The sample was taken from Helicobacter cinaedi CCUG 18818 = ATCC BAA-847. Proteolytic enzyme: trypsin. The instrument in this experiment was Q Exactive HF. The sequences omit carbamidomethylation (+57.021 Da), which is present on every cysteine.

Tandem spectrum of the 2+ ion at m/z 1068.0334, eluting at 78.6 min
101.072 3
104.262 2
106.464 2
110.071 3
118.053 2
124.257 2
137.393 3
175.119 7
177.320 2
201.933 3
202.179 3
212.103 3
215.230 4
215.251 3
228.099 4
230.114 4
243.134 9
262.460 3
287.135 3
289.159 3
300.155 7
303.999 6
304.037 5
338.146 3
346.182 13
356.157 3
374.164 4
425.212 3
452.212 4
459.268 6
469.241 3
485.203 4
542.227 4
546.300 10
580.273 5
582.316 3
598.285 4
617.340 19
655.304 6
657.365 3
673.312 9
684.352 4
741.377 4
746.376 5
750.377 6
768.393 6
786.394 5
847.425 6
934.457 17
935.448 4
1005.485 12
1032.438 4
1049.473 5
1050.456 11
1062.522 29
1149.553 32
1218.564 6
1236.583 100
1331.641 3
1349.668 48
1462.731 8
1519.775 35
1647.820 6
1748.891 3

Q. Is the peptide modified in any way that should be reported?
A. The answer is no.

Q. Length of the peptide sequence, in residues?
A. Length: 22 residues.

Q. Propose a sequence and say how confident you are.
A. {"IEGSTQGLISSGASTEASIGNR": 0.99}

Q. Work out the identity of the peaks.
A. 1236.583 -> y13, 1349.668 -> y14, 1519.775 -> y16, 1149.553 -> y12, 1062.522 -> y11, 617.340 -> y6, 934.457 -> y9, 346.182 -> y3, 1005.485 -> y10, 546.300 -> y5, 673.312 -> b7, 243.134 -> b2, 1462.731 -> y15, 175.119 -> y1, 300.155 -> b3, 459.268 -> y4, 768.393 -> b8-H2O, 655.304 -> b7-H2O, 1647.820 -> y17, 1218.564 -> y13-H2O, 847.425 -> y8, 746.376 -> y7, 786.394 -> b8, 598.285 -> b6-H2O, 230.114 -> internal TQ, 374.164 -> internal GSTQ, 212.103 -> internal TQ-H2O, 1748.891 -> y18, 1331.641 -> y14-H2O, 287.135 -> internal TQG, 289.159 -> y2, 101.072 -> imm Q

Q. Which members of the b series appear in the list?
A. b2, b3, b7 and b8.

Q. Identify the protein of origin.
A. Secreted protein (hcp, A0AAI8MNA1), residues 9 to 30.